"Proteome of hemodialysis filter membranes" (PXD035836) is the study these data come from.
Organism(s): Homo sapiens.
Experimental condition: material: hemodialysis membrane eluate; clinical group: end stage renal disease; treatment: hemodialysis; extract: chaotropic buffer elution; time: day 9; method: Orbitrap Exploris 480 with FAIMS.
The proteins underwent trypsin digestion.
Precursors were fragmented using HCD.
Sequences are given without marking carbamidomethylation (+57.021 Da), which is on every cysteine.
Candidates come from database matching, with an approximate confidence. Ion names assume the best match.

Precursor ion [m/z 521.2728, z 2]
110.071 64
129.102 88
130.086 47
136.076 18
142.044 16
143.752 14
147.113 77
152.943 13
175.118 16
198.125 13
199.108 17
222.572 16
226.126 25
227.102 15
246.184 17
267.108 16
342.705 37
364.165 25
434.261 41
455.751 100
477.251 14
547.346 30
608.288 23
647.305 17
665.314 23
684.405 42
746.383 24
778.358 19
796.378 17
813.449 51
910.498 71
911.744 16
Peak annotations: 147.113 is y1 +K, 246.184 is y2 +V, 434.261 is y4 +ST, 547.346 is y5 +I, 684.405 is y6 +H, 342.705 is y6^2+, 813.449 is y7 +E, 910.498 is y8 +P, 455.751 is y8^2+, 608.288 is b5, 796.378 is b7 +ST, 129.102 is y1-H2O, 130.086 is y1-NH3, 778.358 is b7-H2O, 199.108 is int PE-CO, 227.102 is int PE, 267.108 is int EH, 110.071 is H immonium
Peptide: MPEHISTVK (near certain, 99%)
Modifications: none
Elemental formula: C45H76N12O14S
Precursor mass error: -1.4 ppm
Matched intensity: 75%
Cleavages seen: 7 of 8
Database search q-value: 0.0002
Protein match: Cartilage intermediate layer protein 1 (CILP, O75339)
Location: 689-697